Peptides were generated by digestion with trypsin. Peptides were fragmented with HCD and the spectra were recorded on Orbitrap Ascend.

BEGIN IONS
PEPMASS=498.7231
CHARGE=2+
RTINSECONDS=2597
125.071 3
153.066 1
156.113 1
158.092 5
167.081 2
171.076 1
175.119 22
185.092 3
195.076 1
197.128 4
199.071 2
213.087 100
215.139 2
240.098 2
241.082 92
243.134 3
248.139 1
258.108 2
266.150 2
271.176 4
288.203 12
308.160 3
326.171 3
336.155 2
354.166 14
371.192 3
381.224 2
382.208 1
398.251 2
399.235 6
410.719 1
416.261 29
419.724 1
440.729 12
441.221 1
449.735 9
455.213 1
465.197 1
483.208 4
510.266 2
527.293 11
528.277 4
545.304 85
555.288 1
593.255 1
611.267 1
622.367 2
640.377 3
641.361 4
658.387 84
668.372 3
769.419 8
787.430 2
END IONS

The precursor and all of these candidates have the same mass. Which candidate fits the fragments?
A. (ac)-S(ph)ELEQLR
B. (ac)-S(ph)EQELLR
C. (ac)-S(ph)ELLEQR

Candidate A.

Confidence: 0.85
Other candidates: (ac)-S(ph)EIEQLR - 0.10
Annotation for the leading candidate: 158.09 y1-NH3; 175.12 y1; 215.14 internal-EL-CO; 240.10 internal-EQ-H2O; 241.08 b2-H3PO4; 243.13 internal-EL; 258.11 internal-EQ; 271.18 y2-NH3; 288.20 y2; 354.17 b3-H3PO4; 371.19 internal-LEQ; 398.25 y3-H2O; 399.24 y3-NH3; 416.26 y3; 449.74 parent-H3PO4^2; 483.21 b4-H3PO4; 527.29 y4-H2O; 528.28 y4-NH3; 545.30 y4; 611.27 b5-H3PO4; 640.38 y5-H2O; 641.36 y5-NH3; 658.39 y5; 769.42 y6-H2O; 787.43 y6